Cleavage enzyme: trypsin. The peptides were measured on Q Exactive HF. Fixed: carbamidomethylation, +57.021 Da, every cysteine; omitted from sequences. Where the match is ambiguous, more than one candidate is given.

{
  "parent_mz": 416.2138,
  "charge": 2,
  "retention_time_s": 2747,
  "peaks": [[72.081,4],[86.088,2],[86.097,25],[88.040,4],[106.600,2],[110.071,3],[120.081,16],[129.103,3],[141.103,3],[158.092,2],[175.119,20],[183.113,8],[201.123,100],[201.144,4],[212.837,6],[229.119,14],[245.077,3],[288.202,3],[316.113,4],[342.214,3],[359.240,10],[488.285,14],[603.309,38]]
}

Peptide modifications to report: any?
None to report.

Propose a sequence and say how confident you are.
DLDEALR
Estimated confidence: 98%

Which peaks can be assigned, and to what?
201.123,a2
603.309,y5
86.097,Imm-L/I
175.119,y1
229.119,b2
488.285,y4
359.240,y3
88.040,a1
316.113,int DEA
245.077,int DE
288.202,y2
342.214,y3-NH3
158.092,y1-NH3

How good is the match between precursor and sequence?
The mass error is -0.4 ppm, as the calculated m/z is 416.2140.

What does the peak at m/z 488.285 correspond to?
The signal at m/z 488.285 is annotated y4: the last 4 residues (EALR), charge 1+.

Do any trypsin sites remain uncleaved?
Count: 0.

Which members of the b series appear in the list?
b2.